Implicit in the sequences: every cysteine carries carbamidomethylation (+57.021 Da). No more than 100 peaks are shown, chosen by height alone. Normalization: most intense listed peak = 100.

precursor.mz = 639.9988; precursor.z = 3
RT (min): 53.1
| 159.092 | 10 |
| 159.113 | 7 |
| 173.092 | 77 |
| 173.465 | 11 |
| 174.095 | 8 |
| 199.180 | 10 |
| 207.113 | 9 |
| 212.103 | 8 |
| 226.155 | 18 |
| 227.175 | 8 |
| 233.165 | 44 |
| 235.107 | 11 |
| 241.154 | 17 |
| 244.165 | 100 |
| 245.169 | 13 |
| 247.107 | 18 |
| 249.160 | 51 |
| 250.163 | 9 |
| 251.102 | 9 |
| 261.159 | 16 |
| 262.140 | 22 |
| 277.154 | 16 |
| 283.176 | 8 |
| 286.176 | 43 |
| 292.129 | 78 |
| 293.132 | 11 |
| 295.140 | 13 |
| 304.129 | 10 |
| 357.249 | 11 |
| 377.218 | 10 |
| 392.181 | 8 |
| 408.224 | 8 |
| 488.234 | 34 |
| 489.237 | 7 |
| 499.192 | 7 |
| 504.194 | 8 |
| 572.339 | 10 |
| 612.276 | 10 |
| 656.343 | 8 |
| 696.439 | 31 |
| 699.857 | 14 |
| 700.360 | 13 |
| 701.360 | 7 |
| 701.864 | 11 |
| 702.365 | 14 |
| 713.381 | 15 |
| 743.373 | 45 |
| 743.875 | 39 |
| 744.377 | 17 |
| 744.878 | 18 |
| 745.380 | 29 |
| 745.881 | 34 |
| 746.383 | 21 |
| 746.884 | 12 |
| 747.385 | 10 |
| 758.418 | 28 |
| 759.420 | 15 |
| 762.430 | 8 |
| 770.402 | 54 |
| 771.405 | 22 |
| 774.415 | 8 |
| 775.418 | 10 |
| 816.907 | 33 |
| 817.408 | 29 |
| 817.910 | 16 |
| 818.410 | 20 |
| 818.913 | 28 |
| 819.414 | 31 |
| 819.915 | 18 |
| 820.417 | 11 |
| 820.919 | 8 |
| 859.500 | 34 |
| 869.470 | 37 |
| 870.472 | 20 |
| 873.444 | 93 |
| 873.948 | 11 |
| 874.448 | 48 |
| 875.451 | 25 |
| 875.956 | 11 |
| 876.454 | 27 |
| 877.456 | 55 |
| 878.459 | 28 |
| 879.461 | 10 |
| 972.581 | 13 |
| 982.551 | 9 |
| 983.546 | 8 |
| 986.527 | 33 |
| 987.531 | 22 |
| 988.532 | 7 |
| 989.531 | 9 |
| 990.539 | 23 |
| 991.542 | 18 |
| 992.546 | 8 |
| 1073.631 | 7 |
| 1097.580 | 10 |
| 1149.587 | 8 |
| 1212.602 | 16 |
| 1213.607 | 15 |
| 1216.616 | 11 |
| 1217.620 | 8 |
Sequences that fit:
#1 TALFSSVDDIVGPKPEDK - 0.99
Modified residues: none
Chemical formula: C85H136N20O30
Monoisotopic mass: 1916.9731 Da
Share of listed intensity explained: 37%
Cleavages seen: 13 of 17
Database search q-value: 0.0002
Measured neutral mass: 1916.975 Da
Peak assignments: 173.092 -> b2, 174.095 -> b2 iso1, 262.140 -> y2, 283.176 -> GPK internal, 286.176 -> b3, 488.234 -> y4, 489.237 -> y4 iso1, 656.343 -> y12(2+), 699.857 -> y13(2+), 700.360 -> y13(2+) iso1, 713.381 -> y6, 743.373 -> y14(2+), 743.875 -> y14(2+) iso1, 744.377 -> y14(2+) iso2, 744.878 -> y14(2+) iso3, 770.402 -> y7, 771.405 -> y7 iso1, 816.907 -> y15(2+), 817.408 -> y15(2+) iso1, 817.910 -> y15(2+) iso2, 818.410 -> y15(2+) iso3, 869.470 -> y8, 870.472 -> y8 iso1, 873.444 -> y16(2+), 873.948 -> y16(2+) iso1, 982.551 -> y9, 983.546 -> y9 iso1, 1097.580 -> y10, 1212.602 -> y11, 1213.607 -> y11 iso1
Probably co-isolated: GAYIDWNTLPK (2+), giving 244.165 -> y2, 292.129 -> b3, 357.249 -> y3, 572.339 -> y5, 758.418 -> y6, 986.527 -> y8, 1149.587 -> y9

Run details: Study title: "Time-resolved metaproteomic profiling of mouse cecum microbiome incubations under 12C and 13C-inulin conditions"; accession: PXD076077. Mouse cecal microbial communities were incubated anaerobically in diluted medium with inulin, either unlabeled or uniformly 13C-labeled, to trace substrate assimilation into proteins by proteomic stable isotope probing. Samples were taken over a 24-hour time course (0–24 h) with biological replicates and analysed by label-free metaproteomics. Digestion: trypsin. Tandem mass spectra were obtained on Orbitrap Fusion by means of HCD fragmentation.